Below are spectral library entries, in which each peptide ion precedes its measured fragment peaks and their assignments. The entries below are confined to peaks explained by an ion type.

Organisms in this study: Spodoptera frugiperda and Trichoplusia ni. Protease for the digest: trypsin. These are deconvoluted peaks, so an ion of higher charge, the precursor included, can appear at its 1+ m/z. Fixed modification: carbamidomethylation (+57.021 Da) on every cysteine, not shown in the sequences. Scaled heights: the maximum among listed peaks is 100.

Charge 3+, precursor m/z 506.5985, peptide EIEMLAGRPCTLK
129.066 7 internal AG
129.103 8 y1-H2O
130.086 8 y1-NH3
147.113 14 y1
215.139 38 a2
225.124 12 b2-H2O
233.097 10 internal EM-CO
243.134 6 b2
260.197 4 y2
261.091 7 internal EM
354.166 21 b3-H2O
618.328 9 y5
686.346 6 b12²⁺
831.450 40 y7
902.488 100 y8
1015.573 92 y9
1146.614 55 y10
1257.647 42 y11-H2O
1275.656 72 y11
Estimated confidence: 0.99

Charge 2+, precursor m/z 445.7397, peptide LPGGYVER
127.087 1 internal PG-CO
155.082 4 internal PG
175.119 5 y1
183.150 4 a2
211.145 2 b2
212.103 2 internal PGG
278.115 1 internal GGY
287.135 1 y2-NH3
304.163 1 y2
375.167 2 internal PGGY
403.231 4 y3
566.294 3 y4
623.316 15 y5
680.337 78 y6
777.390 100 y7
Estimated confidence: 0.99

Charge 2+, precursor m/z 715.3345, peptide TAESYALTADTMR
136.076 9 imm(Y)
145.098 19 a2
173.091 45 b2
175.120 14 y1
302.134 16 b3
407.207 21 y3
694.318 85 y6
807.405 56 y7
878.427 100 y8
1041.509 21 y9
1128.539 79 y10
Estimated confidence: 0.99

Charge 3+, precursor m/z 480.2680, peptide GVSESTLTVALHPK
129.103 100 a2
157.097 20 b2
171.077 7 internal ST-H2O
187.108 29 internal VS
189.087 24 internal ST
217.082 27 internal SE
244.166 25 y2
286.104 6 internal SES-H2O
304.114 6 internal SES
322.188 14 internal ALH
381.224 18 y3
421.256 7 internal VALH
494.309 17 y4
565.346 47 y5
664.416 36 y6
765.462 74 y7
878.545 25 y8
979.598 14 y9
1066.626 32 y10
1282.701 5 y12
Estimated confidence: 0.99